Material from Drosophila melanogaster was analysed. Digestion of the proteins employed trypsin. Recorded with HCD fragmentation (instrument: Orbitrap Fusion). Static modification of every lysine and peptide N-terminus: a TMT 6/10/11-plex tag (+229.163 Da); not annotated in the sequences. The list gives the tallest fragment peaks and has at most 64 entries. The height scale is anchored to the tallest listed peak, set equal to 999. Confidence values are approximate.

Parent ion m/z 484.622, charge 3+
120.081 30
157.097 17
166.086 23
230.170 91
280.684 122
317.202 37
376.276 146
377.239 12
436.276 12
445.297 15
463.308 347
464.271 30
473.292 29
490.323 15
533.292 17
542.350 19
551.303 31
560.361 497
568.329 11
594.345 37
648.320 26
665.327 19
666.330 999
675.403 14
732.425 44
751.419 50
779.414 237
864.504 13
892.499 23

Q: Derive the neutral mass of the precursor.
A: 1450.844 Da, which is the difference m/z − 1.00728 multiplied by 3.

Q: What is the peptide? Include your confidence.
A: SFSDLLPSK (0.99)

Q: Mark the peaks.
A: [(120.08, "immonium F"), (230.17, "intact tag"), (280.68, "y3^2"), (317.20, "b1"), (376.28, "y1"), (436.28, "a2"), (445.30, "y2-H2O"), (463.31, "y2"), (464.27, "b2"), (533.29, "b3-H2O"), (542.35, "y3-H2O"), (551.30, "b3"), (560.36, "y3"), (568.33, "y8^2"), (648.32, "b4-H2O"), (666.33, "b4"), (751.42, "a5"), (779.41, "b5"), (864.50, "a6"), (892.50, "b6")]

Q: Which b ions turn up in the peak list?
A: b1, b2, b3, b4, b5 and b6.

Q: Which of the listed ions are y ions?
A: y1, y2, y3 and y8.